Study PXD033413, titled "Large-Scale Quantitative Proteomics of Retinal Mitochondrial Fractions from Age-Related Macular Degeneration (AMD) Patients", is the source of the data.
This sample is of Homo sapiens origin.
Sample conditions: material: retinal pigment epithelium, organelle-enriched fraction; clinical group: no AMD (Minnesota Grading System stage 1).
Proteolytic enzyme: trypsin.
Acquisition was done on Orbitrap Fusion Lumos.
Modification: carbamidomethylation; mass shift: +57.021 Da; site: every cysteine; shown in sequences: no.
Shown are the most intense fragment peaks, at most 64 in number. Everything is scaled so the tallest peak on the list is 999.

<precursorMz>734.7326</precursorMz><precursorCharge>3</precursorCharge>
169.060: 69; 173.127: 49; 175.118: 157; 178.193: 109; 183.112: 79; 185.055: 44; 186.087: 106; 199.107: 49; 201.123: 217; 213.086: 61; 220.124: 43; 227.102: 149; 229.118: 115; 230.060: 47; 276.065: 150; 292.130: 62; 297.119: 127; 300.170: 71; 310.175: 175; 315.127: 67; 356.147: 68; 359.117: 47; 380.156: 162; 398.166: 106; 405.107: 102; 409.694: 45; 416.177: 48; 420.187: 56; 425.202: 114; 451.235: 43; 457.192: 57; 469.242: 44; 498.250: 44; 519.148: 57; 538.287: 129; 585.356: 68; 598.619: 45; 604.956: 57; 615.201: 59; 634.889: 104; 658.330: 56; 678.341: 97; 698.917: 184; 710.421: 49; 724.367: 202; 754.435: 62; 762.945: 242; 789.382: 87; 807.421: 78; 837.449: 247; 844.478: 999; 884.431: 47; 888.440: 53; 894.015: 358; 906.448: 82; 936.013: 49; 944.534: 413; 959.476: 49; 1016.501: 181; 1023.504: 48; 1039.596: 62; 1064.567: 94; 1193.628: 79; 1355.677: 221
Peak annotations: y1 +R (175.118); y10²⁺ (585.356); y11²⁺ +V (634.889); y12²⁺ +Q (698.917); y13²⁺ +Q (762.945); y14²⁺ +Y (844.478); y15²⁺ +V (894.015); y16²⁺ +T (944.534); b3 +EGQ (315.127); b4 +T (416.177); y6-NH3 (710.421); y9-NH3 (1039.596); y13-NH3²⁺ (754.435); y16-NH3²⁺ (936.013); b2-H2O (169.060); b3-H2O (297.119); b4-H2O (398.166); b14-H2O²⁺ (807.421); internal-TV-CO (173.127); internal-TV-H2O (183.112); internal-GQ (186.087); internal-TV (201.123); internal-YQ (292.130); internal-YQQ (420.187)
Suggested sequence: EGQTVYQQVLSLERPSVLR (fairly high, 90%)
Calculated mass: 2201.1804 Da; Precursor mass error: -2.0 ppm; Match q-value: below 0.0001; Protein's organism: Homo sapiens; Order taken from the database: E1-Q3, L10-L18
Probably mixed in: EVYPEETPELGAVMHAMATK (3+), giving b2 (229.118); y6 (658.330); y8 (888.440); y9 (959.476); y10 (1016.501); y13 (1355.677)